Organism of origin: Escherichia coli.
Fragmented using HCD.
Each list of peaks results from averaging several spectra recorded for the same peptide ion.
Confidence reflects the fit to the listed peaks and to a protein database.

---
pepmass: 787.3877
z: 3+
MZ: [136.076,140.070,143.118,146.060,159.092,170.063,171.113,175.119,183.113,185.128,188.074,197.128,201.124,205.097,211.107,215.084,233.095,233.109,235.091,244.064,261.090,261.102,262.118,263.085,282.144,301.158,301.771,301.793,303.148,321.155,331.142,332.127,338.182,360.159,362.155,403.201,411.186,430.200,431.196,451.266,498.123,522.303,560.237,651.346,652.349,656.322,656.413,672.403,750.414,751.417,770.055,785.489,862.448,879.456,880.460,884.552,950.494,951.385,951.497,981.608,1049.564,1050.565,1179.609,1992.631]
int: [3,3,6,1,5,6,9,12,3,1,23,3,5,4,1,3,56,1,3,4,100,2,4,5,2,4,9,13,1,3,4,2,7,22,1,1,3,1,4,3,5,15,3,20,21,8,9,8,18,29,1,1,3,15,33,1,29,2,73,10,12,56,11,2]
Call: YASLRQC[+57.0215]RM[+15.9949]EVAEVEALYR (99%)
Molecular formula: C100H162N30O32S2 | From protein: Phosphoenolpyruvate synthase regulatory protein (ppsR, P0A8A4) | Protein positions: 227-245
Ions assigned: y(8) (950.494), y(5) (651.346), y(6) (750.414), y(7) (879.456), y(4) (522.303), y(9) (1049.564), y(1) (175.119), y(2) (338.182), y(3) (451.266), imm Y (136.076), y(2)-NH3 (321.155)